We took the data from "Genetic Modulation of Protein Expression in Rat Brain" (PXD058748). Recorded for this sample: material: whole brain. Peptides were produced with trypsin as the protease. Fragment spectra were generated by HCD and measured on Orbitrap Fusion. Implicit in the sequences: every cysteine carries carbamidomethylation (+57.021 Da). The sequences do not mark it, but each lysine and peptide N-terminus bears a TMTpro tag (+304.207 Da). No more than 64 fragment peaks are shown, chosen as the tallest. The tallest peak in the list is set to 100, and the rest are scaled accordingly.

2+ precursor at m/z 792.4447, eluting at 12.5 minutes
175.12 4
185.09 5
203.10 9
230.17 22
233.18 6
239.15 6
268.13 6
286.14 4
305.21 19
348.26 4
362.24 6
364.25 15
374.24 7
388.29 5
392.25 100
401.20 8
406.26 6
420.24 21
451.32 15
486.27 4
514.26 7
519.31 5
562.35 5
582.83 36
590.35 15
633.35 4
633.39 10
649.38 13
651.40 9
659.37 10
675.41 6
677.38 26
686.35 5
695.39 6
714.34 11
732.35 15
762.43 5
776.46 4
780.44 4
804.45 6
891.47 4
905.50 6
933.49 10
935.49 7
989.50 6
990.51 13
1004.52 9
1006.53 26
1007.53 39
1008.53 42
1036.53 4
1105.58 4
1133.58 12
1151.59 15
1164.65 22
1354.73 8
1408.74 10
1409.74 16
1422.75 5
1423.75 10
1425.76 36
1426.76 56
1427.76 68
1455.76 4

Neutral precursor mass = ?
From (m/z − 1.00728) × 2 we get 1582.875 Da.

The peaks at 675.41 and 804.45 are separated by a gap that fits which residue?
They sit 129.04 apart, and that matches glutamate (E) (residue mass 129.04).

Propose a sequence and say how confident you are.
DVREEAEK (near certain)

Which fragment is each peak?
305.21	cleaved tag
392.25	a1
420.24	b1
451.32	y1
514.26	internal-VREE
519.31	b2
562.35	y2-H2O
582.83	y7++
633.39	y3-H2O
651.40	y3
675.41	b3
762.43	y4-H2O
776.46	a4
780.44	y4
804.45	b4
891.47	y5-H2O
905.50	a5
933.49	b5
1105.58	a7
1133.58	b7
1164.65	y7

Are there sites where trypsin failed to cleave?
1 found, after R3.

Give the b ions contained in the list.
b1, b2, b3, b4, b5 and b7.